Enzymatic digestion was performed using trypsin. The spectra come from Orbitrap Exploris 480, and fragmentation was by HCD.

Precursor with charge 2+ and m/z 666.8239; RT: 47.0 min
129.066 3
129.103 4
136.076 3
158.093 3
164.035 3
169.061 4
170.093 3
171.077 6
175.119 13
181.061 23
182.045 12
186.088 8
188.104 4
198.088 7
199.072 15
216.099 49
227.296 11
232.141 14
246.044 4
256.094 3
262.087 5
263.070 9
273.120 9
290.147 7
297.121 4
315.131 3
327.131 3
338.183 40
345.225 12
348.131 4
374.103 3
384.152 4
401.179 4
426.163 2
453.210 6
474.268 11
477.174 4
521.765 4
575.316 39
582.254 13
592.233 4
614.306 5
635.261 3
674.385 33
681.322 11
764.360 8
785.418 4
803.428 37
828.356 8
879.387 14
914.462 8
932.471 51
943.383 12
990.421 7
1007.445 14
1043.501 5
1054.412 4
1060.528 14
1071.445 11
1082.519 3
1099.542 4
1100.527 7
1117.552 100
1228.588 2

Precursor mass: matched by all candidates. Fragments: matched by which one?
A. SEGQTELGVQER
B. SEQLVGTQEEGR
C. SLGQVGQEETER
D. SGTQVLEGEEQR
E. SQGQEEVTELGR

E.

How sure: confident
Peak annotations:
- 158.093: y1-NH3
- 175.119: y1
- 186.088: int(QG)
- 188.104: a2
- 198.088: b2-H2O
- 199.072: b2-NH3
- 216.099: b2
- 232.141: y2
- 256.094: b3-NH3
- 273.120: b3
- 297.121: int(GQE-H2O)
- 315.131: int(GQE)
- 345.225: y3
- 384.152: b4-NH3
- 401.179: b4
- 474.268: y4
- 521.765: y9-H2O++
- 575.316: y5
- 614.306: y11-H2O++
- 674.385: y6
- 785.418: y7-H2O
- 803.428: y7
- 914.462: y8-H2O
- 932.471: y8
- 1043.501: y9-NH3
- 1060.528: y9
- 1099.542: y10-H2O
- 1100.527: y10-NH3
- 1117.552: y10
- 1228.588: y11-NH3